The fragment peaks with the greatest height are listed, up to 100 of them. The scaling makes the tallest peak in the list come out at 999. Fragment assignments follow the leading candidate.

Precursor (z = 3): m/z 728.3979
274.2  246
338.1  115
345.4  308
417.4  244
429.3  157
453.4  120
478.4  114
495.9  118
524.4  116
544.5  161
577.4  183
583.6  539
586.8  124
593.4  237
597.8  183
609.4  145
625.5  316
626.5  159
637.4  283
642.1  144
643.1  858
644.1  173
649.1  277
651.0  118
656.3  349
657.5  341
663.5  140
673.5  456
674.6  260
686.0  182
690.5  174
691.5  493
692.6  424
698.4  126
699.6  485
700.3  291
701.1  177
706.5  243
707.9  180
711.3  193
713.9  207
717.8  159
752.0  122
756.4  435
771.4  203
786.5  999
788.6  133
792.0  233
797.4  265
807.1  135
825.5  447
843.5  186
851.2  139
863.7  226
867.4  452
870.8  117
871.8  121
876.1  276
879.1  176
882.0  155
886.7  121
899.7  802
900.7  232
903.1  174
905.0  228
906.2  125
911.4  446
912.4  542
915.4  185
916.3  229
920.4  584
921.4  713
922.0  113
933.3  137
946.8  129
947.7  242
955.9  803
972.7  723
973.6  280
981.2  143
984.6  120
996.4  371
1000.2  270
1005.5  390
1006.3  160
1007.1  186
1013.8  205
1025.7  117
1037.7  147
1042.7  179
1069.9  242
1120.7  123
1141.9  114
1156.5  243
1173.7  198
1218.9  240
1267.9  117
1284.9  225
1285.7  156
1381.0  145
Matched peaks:
274.2  y2 +VR
345.4  y3 +A
544.5  y5 +QA
673.5  y6 +E
786.5  y7 +I
899.7  y8 +I
1069.9  y10 +GI
792.0  y16++
972.7  b10
1284.9  b14
643.1  b14++
699.6  b15++ +I
920.4  b19++
955.9  b20++ +A
1005.5  b21++ +V
996.4  b21-H2O++
843.5  a9
756.4  b16++ or y15++
674.6  y6 isotope
900.7  y8 isotope
973.6  b10 isotope
1285.7  b14 isotope
Peptide: NATTVNAQATAAGIIIEQAAVR
Estimated confidence: 99%
Elemental formula: C92H159N29O32; Monoisotopic mass: 2182.1706 Da; Precursor mass error: +0.6 ppm; Share of listed intensity explained: 36%; Bond coverage: 10 of 21; Protein: Leucine-binding protein domain-containing protein (ACA1_279470, L8H749); Protein's organism: Acanthamoeba castellanii; Measured neutral mass: 2182.172 Da; Residues whose order the peaks leave open: N1-N6, A7-T10, G13-I14, Q18-A19

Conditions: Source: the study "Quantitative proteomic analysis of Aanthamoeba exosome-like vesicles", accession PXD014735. This one is from Acanthamoeba castellanii. The study characterises extracellular vesicles released by the free-living amoeba Acanthamoeba castellanii and tests their effects on host cells. Vesicles purified from culture supernatant were profiled by label-free LC-MS/MS proteomics in a single run. EVs isolated from cell-free PYG culture medium by centrifugation and exosome isolation reagent; 10 µg protein reduced, alkylated, trypsin digested in solution, desalted; nanoLC-LTQ-Orbitrap, CID, label-free. Sample details: strain: ATCC 30010; material: extracellular vesicles from culture supernatant; medium: PYG medium (proteose peptone yeast extract glucose); extract: exosome-like vesicle protein, trypsin digest, desalted. enzyme=trypsin. Instrument used: LTQ Orbitrap. Fragmentation used: CID. Fragment m/z values are accurate only to about 0.5.